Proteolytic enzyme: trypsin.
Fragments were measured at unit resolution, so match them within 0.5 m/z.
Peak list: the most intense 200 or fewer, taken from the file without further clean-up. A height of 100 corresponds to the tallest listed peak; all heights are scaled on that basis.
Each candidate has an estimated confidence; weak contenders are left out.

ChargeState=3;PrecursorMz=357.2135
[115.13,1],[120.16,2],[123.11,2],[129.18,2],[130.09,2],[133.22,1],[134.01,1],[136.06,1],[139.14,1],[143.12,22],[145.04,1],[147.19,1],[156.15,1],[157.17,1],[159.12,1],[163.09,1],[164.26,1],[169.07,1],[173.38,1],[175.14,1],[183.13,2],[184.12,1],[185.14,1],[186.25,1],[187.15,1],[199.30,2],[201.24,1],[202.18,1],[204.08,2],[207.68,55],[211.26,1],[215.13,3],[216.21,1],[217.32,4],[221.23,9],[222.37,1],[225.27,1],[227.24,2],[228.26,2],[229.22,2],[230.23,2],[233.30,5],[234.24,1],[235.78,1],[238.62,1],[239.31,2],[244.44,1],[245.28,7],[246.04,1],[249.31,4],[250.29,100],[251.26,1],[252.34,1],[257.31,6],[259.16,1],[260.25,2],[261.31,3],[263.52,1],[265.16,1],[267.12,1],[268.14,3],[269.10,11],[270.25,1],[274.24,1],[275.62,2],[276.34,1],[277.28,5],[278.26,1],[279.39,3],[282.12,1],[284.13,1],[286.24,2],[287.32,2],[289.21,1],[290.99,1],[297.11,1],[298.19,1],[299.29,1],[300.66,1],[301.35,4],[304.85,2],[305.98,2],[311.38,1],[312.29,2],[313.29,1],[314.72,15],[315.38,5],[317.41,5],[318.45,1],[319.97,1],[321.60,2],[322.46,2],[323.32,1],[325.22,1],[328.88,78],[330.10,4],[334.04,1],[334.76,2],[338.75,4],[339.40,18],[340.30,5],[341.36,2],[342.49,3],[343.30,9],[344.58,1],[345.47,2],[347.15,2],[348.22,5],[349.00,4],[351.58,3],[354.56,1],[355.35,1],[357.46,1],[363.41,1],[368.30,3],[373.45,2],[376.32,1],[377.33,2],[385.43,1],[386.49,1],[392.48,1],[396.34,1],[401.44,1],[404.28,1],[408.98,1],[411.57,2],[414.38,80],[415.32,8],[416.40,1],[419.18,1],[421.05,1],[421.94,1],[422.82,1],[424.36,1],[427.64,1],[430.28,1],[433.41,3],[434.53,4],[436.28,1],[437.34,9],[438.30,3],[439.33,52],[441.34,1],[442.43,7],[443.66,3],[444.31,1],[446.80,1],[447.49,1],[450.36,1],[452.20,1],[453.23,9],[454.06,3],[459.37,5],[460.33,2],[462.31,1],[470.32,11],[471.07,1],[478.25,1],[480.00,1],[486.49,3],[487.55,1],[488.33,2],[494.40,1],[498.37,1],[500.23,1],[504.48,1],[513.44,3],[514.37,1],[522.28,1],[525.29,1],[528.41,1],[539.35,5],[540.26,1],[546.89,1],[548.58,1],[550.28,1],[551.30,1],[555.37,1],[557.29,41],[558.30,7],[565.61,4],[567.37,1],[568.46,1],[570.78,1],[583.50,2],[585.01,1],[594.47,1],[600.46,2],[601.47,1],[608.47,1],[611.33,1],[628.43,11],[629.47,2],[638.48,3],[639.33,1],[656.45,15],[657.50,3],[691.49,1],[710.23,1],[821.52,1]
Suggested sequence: IEGNTIVPVK (40%)
Measured neutral mass: 1068.619 Da
Labelled peaks: 207.68 b4^2+, 314.72 b6^2+, 328.88 y6^2+, 343.30 y3, 414.38 y8^2+ or b4, 442.43 y4, 453.23 b9-H2O^2+, 628.43 b6, 629.47 b6 isotope, 656.45 y6, 657.50 y6 isotope